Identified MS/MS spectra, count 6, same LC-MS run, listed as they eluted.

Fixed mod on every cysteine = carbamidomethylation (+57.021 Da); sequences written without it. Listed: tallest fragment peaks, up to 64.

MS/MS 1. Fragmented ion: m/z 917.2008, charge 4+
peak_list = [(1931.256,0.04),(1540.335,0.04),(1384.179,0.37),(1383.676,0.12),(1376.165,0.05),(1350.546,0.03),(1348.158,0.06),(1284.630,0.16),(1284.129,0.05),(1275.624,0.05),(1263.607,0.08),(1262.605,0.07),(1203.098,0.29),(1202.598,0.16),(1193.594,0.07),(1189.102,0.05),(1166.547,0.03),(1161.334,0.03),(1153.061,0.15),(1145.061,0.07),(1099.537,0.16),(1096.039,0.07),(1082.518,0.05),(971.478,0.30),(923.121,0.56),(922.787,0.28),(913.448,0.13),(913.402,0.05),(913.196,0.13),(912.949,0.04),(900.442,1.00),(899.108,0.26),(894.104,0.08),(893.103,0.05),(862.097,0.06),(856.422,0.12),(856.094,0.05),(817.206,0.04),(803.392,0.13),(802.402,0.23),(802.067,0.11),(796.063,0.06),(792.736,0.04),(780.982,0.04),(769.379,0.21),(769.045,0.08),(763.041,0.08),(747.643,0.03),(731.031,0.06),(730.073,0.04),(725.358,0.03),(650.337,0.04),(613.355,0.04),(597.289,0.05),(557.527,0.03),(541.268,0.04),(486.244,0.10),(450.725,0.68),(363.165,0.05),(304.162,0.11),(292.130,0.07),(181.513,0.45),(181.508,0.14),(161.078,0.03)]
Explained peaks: 304.162 y2 +ER, 803.392 y7, 900.442 y8 +P, 450.725 y8(2+), 971.478 y9 +A, 486.244 y9(2+), 1099.537 y10 +Q, 1262.605 y11 +Y, 613.355 b5, 1096.039 b21(2+), 731.031 b21(3+), 1153.061 b22(2+) +N, 769.045 b22(3+), 1202.598 b23(2+) +V, 802.067 b23(3+), 1284.129 b24(2+) +Y, 856.422 b24(3+), 1348.158 b25(2+) +Q, 899.108 b25(3+), 1383.676 b26(2+) +A, 922.787 b26(3+), 1082.518 y10-NH3, 541.268 y10-H2O(2+), 1193.594 b23-H2O(2+), 1275.624 b24-NH3(2+), 912.949 prec-NH3(4+), 292.130 YQ internal, 363.165 YQA internal, 597.289 PPSSLD internal, 769.379 b22(3+) 13C, 802.402 b23(3+) 13C, 913.196 prec-NH3(4+) 13C, 913.448 prec-NH3(4+) 13C2, 923.121 b26(3+) 13C, 1203.098 b23(2+) 13C, 1263.607 y11 13C, 1284.630 b24(2+) 13C, 1384.179 b26(2+) 13C
Potential peptides: {"EIKLEAPHGDELPSRGFDAGANVYQAPPSSLDER": "90%"}

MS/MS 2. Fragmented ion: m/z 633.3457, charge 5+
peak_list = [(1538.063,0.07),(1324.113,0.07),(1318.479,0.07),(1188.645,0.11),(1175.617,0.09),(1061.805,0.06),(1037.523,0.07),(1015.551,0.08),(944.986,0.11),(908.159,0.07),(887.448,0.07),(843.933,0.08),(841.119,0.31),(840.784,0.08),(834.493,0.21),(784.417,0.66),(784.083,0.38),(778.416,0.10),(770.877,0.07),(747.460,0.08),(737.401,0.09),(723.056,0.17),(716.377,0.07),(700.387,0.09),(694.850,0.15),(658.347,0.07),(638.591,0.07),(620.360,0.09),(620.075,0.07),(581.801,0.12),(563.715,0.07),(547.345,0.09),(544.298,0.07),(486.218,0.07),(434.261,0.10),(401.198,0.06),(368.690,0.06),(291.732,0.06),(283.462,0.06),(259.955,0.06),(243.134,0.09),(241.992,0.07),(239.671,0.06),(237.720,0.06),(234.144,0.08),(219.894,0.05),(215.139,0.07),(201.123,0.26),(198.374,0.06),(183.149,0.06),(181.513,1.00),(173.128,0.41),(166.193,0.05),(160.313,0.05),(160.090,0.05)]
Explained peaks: 234.144 y2 +SK, 434.261 y4 +SI, 547.345 y5 +L, 747.460 y7 +LS, 834.493 y8 +S, 1188.645 y11 +PEQ, 1175.617 y21(2+), 784.083 y21(3+), 840.784 y23(3+) +GL, 201.123 b2 +SL, 544.298 b5 +LET, 700.387 b7 +VG, 173.128 a2, 784.417 y21(3+) 13C
Potential peptides: {"SLLETVGLPSHVQTIRQDPEQSLSLSISK": "90%"}

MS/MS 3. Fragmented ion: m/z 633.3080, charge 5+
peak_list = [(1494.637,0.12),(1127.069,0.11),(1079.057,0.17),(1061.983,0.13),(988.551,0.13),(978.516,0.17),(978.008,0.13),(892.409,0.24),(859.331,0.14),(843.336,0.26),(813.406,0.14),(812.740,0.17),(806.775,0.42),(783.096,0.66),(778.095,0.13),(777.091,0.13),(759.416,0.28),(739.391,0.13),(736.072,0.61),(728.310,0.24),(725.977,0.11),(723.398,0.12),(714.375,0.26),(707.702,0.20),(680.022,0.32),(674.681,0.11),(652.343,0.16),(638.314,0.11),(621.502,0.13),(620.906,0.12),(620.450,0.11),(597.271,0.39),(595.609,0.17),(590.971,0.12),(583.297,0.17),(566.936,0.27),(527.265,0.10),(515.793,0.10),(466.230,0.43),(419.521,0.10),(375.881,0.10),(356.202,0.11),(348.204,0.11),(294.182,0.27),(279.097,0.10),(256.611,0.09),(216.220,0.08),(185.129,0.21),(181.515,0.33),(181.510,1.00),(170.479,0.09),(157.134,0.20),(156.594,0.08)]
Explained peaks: 294.182 y2 +FK, 466.230 y4 +GD, 597.271 y5 +M, 728.310 y6 +M, 843.336 y7 +D, 739.391 b6, 590.971 b15(3+), 978.008 b17(2+) +IA, 652.343 b17(3+), 1079.057 b19(2+) +TT, 638.314 b11-H2O(2+), 813.406 b14-NH3(2+), 978.516 b17(2+) 13C
Potential peptides: {"KLHNM[Oxidation]VPDNVEVIHQIATTYDMMGDFK": "90%"}

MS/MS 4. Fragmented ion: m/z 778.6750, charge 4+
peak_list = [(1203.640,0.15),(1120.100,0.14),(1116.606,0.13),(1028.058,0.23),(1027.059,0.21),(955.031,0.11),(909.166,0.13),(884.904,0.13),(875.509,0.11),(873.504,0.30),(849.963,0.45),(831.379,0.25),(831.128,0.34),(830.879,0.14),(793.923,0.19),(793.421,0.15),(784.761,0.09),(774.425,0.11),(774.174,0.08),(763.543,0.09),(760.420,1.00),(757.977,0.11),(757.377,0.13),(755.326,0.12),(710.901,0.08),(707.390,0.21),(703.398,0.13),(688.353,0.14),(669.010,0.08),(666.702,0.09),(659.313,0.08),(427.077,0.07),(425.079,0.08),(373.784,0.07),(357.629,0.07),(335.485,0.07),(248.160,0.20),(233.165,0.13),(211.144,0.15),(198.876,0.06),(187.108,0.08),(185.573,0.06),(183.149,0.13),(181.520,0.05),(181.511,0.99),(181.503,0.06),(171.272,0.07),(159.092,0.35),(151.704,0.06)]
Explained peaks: 248.160 y2 +TK, 703.398 y6, 760.420 y7 +G, 873.504 y8 +L, 1116.606 y10 +GW, 1203.640 y11 +S, 707.390 y13(2+) +PI, 688.353 b12(2+), 793.421 b14(2+) +PI, 849.963 b15(2+) +L, 955.031 b17(2+) +PI, 1027.059 b19(2+) +SG, 1120.100 b20(2+) +W, 784.761 b21(3+) +L, 774.174 prec-H2O(4+), 774.425 prec-NH3(4+), 183.149 PI-CO internal, 187.108 SV internal, 211.144 PI internal, 159.092 immonium W, 793.923 b14(2+) 13C
Potential peptides: {"VGWKDDFVNKSVPILPISGWLGDNLITK": "90%"}

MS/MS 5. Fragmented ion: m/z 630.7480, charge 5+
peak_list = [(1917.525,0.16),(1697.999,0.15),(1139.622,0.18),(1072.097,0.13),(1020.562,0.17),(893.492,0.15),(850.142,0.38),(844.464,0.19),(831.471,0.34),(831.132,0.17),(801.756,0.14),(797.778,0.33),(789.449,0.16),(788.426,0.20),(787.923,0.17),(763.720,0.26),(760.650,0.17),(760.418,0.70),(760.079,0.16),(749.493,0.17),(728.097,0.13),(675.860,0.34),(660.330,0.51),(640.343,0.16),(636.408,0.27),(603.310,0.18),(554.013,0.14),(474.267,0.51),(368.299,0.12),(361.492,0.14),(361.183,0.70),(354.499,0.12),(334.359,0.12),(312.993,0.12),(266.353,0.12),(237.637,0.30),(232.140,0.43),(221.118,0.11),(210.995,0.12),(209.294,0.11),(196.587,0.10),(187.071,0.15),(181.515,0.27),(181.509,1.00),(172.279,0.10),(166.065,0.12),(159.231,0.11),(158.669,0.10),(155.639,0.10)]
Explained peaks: 232.140 y2 +GR, 361.183 y3 +E, 474.267 y4 +L, 237.637 y4(2+), 603.310 y5 +E, 660.330 y6 +G, 640.343 y13(2+), 675.860 y14(2+) +A, 636.408 b7, 749.493 b8 +L, 1139.622 b23(2+), 760.079 b23(3+), 797.778 b24(3+) +L
Potential peptides: {"LPAVALALLCEHEVGLLAAAHAGLVGELEGR": "90%"}

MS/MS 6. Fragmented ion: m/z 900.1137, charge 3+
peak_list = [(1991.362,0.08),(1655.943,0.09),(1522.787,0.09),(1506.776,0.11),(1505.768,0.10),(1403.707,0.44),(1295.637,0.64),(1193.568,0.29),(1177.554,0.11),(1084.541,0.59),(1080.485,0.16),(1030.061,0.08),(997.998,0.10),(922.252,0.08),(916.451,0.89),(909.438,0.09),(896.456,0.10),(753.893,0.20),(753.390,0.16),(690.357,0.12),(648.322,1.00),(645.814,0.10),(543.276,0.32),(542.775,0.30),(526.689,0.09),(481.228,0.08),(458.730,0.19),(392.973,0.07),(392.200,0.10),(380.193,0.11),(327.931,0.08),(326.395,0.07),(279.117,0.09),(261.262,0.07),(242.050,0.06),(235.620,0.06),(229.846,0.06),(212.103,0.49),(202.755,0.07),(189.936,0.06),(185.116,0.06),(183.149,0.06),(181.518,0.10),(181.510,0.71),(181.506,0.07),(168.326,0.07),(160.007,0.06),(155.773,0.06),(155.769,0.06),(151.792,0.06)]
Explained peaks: 690.357 y5, 916.451 y7 +PE, 458.730 y7(2+), 1084.541 y9 +PA, 542.775 y9(2+), 1295.637 y11 +PN, 648.322 y11(2+), 1505.768 y13 +PL, 753.390 y13(2+), 279.117 b2 +FM, 392.200 b3 +L, 1080.485 b11, 1193.568 b12 +L, 1403.707 b14 +PL, 212.103 PN internal, 380.193 PNPA internal, 543.276 y9(2+) 13C, 753.893 y13(2+) 13C, 1506.776 y13 13C
Potential peptides: {"FMLTGGVAMGDLPLPNPAPEWISER": "90%"}

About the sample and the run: Sample from Chlamydomonas reinhardtii. The study determines the structure of retrograde intraflagellar transport trains in Chlamydomonas cilia using cryo-electron tomography and in situ cross-linking mass spectrometry. Cilia from a temperature-sensitive dynein-2 mutant, shifted to the restrictive temperature to enrich retrograde trains, were cross-linked with DSSO during deciliation. Size-exclusion fractions of the digest were analysed by LC-MS in two independent preparations. Deciliated cilia cross-linked in situ with 1 mM DSSO, acetone precipitated, reduced, alkylated, digested with trypsin/LysC, C18 desalted, fractionated by Superdex 30 size exclusion chromatography; Orbitrap Eclipse LC-MS with FAIMS at several compensation voltages. Sample conditions: strain: CC-4422 (dhc1b-3, mt+); genotype: dhc1b-3 temperature-sensitive dynein-2 heavy chain mutant; material: cilia; treatment: 34 °C for 10 hours, in situ DSSO cross-linking; medium: Tris-acetate-phosphate (TAP); extract: DSSO cross-linked peptides, size exclusion chromatography fraction; fraction: SEC A4. The proteins had been digested by trypsin. Instrument used: Orbitrap Eclipse.